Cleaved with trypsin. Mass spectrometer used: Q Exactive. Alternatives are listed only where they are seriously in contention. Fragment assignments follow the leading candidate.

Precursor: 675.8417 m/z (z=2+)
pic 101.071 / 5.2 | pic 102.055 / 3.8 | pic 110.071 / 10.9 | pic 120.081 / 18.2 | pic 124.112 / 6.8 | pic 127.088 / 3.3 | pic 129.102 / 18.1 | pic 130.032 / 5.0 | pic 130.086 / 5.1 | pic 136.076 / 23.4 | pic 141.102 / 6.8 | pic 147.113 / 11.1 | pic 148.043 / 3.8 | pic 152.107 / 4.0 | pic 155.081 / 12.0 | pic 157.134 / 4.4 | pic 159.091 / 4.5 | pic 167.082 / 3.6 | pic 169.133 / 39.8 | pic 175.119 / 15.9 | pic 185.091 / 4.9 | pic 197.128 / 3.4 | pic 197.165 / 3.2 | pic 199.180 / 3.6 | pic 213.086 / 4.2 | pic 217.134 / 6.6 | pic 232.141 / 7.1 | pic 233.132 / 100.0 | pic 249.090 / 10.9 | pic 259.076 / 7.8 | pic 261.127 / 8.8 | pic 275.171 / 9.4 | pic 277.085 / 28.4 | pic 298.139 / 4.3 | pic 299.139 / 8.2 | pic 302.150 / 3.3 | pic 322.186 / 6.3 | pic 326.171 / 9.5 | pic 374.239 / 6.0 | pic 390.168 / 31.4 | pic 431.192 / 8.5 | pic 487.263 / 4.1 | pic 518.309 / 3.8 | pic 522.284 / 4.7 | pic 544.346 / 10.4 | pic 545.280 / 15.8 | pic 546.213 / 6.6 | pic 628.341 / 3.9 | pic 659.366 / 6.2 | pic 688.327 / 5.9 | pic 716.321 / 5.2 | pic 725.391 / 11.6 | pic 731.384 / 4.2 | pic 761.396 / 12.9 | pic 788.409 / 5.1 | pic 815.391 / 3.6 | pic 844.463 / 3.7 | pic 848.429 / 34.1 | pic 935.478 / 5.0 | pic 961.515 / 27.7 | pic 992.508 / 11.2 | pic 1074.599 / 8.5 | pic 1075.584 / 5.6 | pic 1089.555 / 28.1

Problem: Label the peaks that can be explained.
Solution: 102.055 -> imm E, 175.119 -> y1+, 213.086 -> b2-CH4SO+, 249.090 -> a2+, 259.076 -> b2-H2O+, 277.085 -> b2+, 326.171 -> b3-CH4SO+, 390.168 -> b3+, 518.309 -> y4+, 761.396 -> y7+, 848.429 -> y8+, 961.515 -> y9+, 1074.599 -> y10+

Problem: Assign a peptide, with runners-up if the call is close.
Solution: M(+15.99)ELLSGGEMLVR, 95%
Looks chimeric with: GFTRPTAIQAAAIPPALDGR [z=3] - 232.141 -> y2+, 628.341 -> y6+, 725.391 -> y7+, 731.384 -> b7+, 844.463 -> b8+